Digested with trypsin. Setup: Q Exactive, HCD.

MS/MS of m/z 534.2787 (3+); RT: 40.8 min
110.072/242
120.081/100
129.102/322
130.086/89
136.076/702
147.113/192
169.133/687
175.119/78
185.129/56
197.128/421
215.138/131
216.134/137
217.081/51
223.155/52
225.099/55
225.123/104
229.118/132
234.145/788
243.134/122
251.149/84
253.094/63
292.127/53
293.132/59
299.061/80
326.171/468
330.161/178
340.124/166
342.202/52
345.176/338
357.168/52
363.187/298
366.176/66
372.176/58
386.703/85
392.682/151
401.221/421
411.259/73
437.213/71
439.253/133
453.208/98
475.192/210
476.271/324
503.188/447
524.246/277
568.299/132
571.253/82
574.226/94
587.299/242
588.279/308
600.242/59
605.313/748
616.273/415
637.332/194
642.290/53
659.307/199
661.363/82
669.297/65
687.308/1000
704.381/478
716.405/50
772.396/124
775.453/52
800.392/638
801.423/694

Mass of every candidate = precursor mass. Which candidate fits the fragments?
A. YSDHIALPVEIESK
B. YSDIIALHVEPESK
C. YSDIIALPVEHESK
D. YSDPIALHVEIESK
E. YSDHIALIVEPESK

Best fit: A

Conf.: very high
Explained peaks:
ion	m/z
imm H	110.072
y1-H2O	129.102
y1-NH3	130.086
imm Y	136.076
y1	147.113
internal PV-CO	169.133
internal IA	185.129
internal PV	197.128
internal EI-CO	215.138
y2-H2O	216.134
internal ES	217.081
internal HI-CO	223.155
internal DH-CO	225.099
internal EI-H2O	225.123
internal VE	229.118
y2	234.145
internal EI	243.134
internal HI	251.149
internal DH	253.094
internal PVE	326.171
internal SDH	340.124
internal VEI	342.202
y3-H2O	345.176
y3	363.187
internal DHI	366.176
internal EIE	372.176
y7^2	401.221
internal DHIA	437.213
internal LPVE	439.253
internal SDHI	453.208
a4	475.192
y4	476.271
b4	503.188
internal PVEIE	568.299
y5-H2O	587.299
a5	588.279
y5	605.313
b5	616.273
b6-H2O	669.297
b6	687.308
y6	704.381
a7	772.396
b7	800.392